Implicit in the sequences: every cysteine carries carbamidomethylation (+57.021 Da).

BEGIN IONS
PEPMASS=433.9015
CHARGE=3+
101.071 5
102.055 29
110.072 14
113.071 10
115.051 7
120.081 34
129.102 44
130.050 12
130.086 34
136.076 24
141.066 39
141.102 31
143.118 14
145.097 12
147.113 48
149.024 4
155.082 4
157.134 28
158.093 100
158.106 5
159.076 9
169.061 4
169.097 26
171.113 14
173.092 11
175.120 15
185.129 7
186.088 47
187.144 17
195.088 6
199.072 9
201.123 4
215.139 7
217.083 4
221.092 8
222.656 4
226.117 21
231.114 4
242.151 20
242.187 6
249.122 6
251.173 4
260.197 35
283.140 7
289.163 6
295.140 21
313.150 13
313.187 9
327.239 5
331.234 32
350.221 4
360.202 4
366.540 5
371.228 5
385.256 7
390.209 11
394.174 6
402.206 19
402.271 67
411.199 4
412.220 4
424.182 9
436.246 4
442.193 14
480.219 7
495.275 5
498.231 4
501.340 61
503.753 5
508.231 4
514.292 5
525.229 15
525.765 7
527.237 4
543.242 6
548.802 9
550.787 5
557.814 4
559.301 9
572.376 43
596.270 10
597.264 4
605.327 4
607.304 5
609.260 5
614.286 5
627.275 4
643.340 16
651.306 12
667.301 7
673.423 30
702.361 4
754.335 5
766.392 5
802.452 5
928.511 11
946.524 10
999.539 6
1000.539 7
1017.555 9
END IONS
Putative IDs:
1) NAPAGSETAVAALK - 99%
Formula: C55H94N16O20
Calculated mass: 1298.6830 Da
Protein match: Phasin family domain protein (C7S16_1344, A0AAW9D6K5)
Protein positions: 139-152
Species: Burkholderia thailandensis
Measured neutral mass: 1298.683 Da
Fragment matches:
| m/z | ion |
|---|---|
| 102.055 | E immonium |
| 129.102 | y1-H2O |
| 130.086 | y1-NH3 |
| 141.102 | int AP-CO |
| 143.118 | int AV-CO |
| 145.097 | int TA-CO |
| 147.113 | y1 |
| 155.082 | int TA-H2O |
| 157.134 | int AL-CO |
| 158.093 | a2 |
| 169.061 | b2-NH3 |
| 169.097 | int AP |
| 171.113 | int AV |
| 173.092 | int TA |
| 185.129 | int AL |
| 186.088 | b2 |
| 199.072 | int SE-H2O |
| 217.083 | int SE |
| 226.117 | int PAG |
| 242.151 | int AVA |
| 242.187 | y2-H2O |
| 251.173 | y5(2+) |
| 260.197 | y2 |
| 283.140 | b3 |
| 313.150 | int PAGS |
| 313.187 | int AVAA |
| 331.234 | y3 |
| 394.174 | b5-NH3 |
| 402.271 | y4 |
| 411.199 | b5 |
| 436.246 | y9-H2O(2+) |
| 442.193 | int PAGSE |
| 480.219 | b6-H2O |
| 498.231 | b6 |
| 501.340 | y5 |
| 543.242 | int PAGSET |
| 548.802 | y12-H2O(2+) |
| 557.814 | y12(2+) |
| 572.376 | y6 |
| 609.260 | b7-H2O |
| 627.275 | b7 |
| 673.423 | y7 |
| 928.511 | y10-H2O |
| 946.524 | y10 |
| 999.539 | y11-H2O |
| 1000.539 | y11-NH3 |
| 1017.555 | y11 |

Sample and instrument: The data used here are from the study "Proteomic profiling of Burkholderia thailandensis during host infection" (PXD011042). Organisms in this study: Homo sapiens and Burkholderia thailandensis. The study applies BONCAT labelling (azidonorleucine incorporated through an engineered methionyl-tRNA synthetase, then biotin click chemistry and streptavidin enrichment) to Burkholderia thailandensis. It profiles the bacterial proteome during infection of A549 human lung epithelial cells and compares it with bacterial monoculture in LB. Input lysates and enriched eluates were analysed, with three biological replicates per condition for the quantitative comparison. Conditions of this sample: extract: total lysate (input); fraction: gel band 9. Protease for the digest: trypsin. The measurements were made on Q Exactive.